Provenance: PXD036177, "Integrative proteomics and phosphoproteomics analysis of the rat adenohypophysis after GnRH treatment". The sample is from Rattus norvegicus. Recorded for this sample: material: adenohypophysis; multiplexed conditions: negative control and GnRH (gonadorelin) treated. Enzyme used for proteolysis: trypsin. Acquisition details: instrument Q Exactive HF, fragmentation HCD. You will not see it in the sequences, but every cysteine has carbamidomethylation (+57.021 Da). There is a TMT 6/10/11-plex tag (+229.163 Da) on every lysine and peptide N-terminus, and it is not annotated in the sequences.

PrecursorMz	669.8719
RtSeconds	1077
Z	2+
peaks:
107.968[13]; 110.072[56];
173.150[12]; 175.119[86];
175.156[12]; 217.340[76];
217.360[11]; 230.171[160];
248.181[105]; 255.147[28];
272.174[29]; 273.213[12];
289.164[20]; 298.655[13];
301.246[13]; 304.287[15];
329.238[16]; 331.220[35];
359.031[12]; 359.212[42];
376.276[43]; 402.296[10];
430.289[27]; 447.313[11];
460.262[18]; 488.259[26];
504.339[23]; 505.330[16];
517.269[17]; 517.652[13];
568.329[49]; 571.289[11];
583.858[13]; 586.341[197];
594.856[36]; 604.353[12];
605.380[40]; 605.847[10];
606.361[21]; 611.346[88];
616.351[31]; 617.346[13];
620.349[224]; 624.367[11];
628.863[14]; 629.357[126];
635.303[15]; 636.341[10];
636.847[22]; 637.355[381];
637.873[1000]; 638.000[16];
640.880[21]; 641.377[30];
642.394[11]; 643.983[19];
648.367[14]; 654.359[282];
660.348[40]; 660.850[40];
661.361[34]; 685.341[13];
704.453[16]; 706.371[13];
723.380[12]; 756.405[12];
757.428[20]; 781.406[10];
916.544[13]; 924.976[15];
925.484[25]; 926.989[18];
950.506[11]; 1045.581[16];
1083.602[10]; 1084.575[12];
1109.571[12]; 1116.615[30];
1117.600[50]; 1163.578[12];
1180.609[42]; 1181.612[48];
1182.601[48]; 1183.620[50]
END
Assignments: {"376.276": "y1 +K", "447.313": "y2 +A", "504.339": "y3 +G", "605.380": "y4 +T", "704.453": "y5 +V", "359.212": "b1 +E", "488.259": "b2 +E", "635.303": "b3 +M(ox)", "430.289": "y2-NH3", "331.220": "a1", "460.262": "a2", "637.873": "precursor-CH4SO(2+)", "661.361": "precursor-NH3(2+)", "230.171": "tag ion"}
Plausible peptides:
- EEM(ox)VTGAK (90%)
Modifications: oxidation on M3; Elemental formula: C51[13C]8H101N11[15N]2O19S; Calculated mass: 1337.7266 Da; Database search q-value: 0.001; Protein match: E3 ubiquitin-protein ligase synoviolin (Syvn1, A6HZC0); Protein's organism: Rattus norvegicus; Neutral mass: 1337.729 Da; Order not shown by the fragments: none